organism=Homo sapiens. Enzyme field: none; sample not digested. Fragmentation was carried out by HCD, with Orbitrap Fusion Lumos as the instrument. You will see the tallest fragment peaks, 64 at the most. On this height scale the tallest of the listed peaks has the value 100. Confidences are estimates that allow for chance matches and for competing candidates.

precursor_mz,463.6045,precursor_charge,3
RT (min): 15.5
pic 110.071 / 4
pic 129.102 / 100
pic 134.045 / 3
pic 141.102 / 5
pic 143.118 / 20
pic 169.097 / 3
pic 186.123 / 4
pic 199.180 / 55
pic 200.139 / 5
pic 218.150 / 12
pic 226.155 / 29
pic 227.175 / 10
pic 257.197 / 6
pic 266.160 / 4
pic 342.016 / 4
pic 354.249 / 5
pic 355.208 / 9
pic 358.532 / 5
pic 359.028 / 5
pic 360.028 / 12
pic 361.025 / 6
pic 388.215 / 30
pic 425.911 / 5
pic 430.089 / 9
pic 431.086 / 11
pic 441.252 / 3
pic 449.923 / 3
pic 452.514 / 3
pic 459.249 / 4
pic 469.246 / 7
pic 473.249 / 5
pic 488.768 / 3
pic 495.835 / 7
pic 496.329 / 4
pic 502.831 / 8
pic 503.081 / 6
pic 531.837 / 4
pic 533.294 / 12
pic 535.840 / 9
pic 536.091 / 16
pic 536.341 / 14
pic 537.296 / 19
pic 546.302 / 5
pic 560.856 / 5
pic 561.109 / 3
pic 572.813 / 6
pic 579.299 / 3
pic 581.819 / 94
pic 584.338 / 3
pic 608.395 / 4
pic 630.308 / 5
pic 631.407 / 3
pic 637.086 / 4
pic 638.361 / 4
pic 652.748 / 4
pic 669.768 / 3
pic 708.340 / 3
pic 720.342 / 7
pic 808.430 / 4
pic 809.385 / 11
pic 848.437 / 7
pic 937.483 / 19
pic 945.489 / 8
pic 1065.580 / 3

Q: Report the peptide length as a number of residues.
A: 12 residues.

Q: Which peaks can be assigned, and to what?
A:
581.819,y10(2+)
199.180,a2
388.215,y10(3+)
937.483,y8
218.150,y2
533.294,y9(2+)
809.385,y7
227.175,b2
355.208,y3
469.246,y8(2+)
572.813,y10-18(2+)
354.249,int(PKK)
425.911,y11(3+)
200.139,y2-18
638.361,y11(2+)
110.071,imm(H)
708.340,y6
1065.580,y9
584.338,int(PKKTE)
579.299,y5

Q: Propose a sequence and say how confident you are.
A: LLPKKTESHHKA - 0.99